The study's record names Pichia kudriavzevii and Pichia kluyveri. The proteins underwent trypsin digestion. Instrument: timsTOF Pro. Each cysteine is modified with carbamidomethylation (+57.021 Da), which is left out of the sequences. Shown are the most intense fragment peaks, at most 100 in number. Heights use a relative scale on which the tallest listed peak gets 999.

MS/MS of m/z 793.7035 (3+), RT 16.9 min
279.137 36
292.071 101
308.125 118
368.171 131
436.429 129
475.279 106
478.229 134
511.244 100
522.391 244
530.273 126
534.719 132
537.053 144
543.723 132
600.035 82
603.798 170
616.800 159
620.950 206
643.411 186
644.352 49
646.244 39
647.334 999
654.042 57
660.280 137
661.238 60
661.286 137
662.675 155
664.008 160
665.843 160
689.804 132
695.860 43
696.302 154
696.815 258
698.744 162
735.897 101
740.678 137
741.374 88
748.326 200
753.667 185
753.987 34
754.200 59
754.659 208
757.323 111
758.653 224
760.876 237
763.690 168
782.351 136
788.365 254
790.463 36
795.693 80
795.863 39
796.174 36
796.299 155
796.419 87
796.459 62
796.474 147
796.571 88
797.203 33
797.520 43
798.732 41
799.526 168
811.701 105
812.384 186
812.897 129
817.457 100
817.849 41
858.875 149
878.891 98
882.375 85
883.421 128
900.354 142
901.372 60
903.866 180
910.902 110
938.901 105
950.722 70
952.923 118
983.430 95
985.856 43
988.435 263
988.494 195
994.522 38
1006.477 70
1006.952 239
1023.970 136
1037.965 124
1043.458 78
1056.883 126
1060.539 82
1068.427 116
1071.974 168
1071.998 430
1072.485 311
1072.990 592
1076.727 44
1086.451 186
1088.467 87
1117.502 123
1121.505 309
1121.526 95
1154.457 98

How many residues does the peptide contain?
23 residues in total.

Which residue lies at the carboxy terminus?
The residue is lysine (K).

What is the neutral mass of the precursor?
Taking the proton mass 1.00728 off the m/z and then multiplying by 3 gives 2378.089 Da.

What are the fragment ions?
647.334 → y(14)^2+
1071.998 → y(21)^2+
988.435 → b(19)^2+
988.494 → y(11)
812.384 → y(17)^2+
1086.451 → b(9)
696.302 → b(12)^2+
900.354 → b(8)
534.719 → b(9)-18^2+
543.723 → b(9)^2+
368.171 → b(3)
530.273 → y(12)^2+
1037.965 → b(20)^2+
952.923 → b(18)^2+
1068.427 → b(9)-18
475.279 → y(5)
1121.526 → y(22)^2+
882.375 → b(8)-18
1006.477 → y(20)^2+
817.849 → b(15)^2+

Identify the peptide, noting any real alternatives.
HVMCVESGWPHAGDANGVAVASK
Chance of being right: 0.99
Could also be: none

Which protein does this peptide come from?
Family 17 glucosidase (DAPK24_045580, A0AAV5R9C2, Pichia kluyveri), residues 297 to 319.

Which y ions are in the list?
y5, y11, y12, y14, y17, y20, y21 and y22.

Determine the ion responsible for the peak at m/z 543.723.
m/z 543.723 is identified as b(9)^2+, representing the first 9 residues (HVMCVESGW), charge 2+.

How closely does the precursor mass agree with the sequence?
Computed m/z 793.7038, giving -0.4 ppm error.